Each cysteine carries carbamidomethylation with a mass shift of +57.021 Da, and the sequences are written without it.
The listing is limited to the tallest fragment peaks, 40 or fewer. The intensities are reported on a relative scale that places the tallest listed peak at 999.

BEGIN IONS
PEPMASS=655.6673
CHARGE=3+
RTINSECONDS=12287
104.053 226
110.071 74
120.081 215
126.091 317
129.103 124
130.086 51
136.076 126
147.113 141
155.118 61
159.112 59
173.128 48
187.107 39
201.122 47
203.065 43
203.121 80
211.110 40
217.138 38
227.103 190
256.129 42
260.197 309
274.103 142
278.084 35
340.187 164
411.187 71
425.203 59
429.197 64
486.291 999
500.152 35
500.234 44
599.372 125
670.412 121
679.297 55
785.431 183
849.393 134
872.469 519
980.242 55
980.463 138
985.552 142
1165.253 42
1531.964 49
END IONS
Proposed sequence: [Acetyl]-VSSFEEKMISDAIPELK (moderate, 80%); or VSSFEEK[Acetyl]MISDAIPELK (very weak, 20%)
Positional isomers that this scan does not fully resolve.
Organism: Homo sapiens
Neutral mass: 1963.980 Da
Fragment assignments (best match): imm M at 104.053; imm F at 120.081; y1-H2O at 129.103; y1-NH3 at 130.086; y1 at 147.113; a2 at 201.122; internal SD at 203.065; b2-H2O at 211.110; internal PE at 227.103; y2 at 260.197; internal SDA at 274.103; internal IPE at 340.187; b7²⁺ at 425.203; y4 at 486.291; y5 at 599.372; y6 at 670.412; y7 at 785.431; b7 at 849.393; y8 at 872.469; y9 at 985.552

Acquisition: Material from Homo sapiens was analysed. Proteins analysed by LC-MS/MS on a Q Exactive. Experimental condition: method: Q Exactive, LC-MS/MS. Protease used: trypsin. Frag. method: HCD.